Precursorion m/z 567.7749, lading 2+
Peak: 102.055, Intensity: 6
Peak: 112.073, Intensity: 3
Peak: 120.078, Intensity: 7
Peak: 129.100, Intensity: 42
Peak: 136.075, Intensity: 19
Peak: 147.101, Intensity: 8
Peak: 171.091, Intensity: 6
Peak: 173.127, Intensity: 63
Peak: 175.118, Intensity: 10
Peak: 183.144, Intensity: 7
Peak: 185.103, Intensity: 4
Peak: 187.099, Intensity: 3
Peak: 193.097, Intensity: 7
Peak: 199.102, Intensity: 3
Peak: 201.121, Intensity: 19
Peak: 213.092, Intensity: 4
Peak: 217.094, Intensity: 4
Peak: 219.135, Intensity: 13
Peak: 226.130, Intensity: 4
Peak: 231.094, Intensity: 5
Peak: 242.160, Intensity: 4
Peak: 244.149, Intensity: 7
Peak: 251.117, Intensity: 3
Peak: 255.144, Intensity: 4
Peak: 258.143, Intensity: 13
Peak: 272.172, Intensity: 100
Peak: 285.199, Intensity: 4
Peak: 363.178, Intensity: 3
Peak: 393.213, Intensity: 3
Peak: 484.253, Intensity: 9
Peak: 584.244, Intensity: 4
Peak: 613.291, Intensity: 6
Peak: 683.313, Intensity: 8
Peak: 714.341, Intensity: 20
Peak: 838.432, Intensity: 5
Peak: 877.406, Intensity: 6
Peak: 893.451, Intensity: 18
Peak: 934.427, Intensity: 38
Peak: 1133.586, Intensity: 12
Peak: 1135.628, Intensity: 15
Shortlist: {"SLGYTEPDPR": 0.99}
Modified residues: none
Formula: C49H75N13O18
Precursor mass error: -0.0 ppm
Share of listed intensity explained: 60%
Cleavages seen: 7 of 9
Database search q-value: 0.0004
What each peak is: [(102.055, "imm(E)"), (136.075, "imm(Y)"), (173.127, "a2"), (175.118, "y1"), (201.121, "b2"), (255.144, "y2-NH3"), (258.143, "b3"), (272.172, "y2"), (484.253, "y4"), (613.291, "y5"), (714.341, "y6"), (877.406, "y7"), (934.427, "y8")]

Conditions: The proteins underwent trypsin digestion.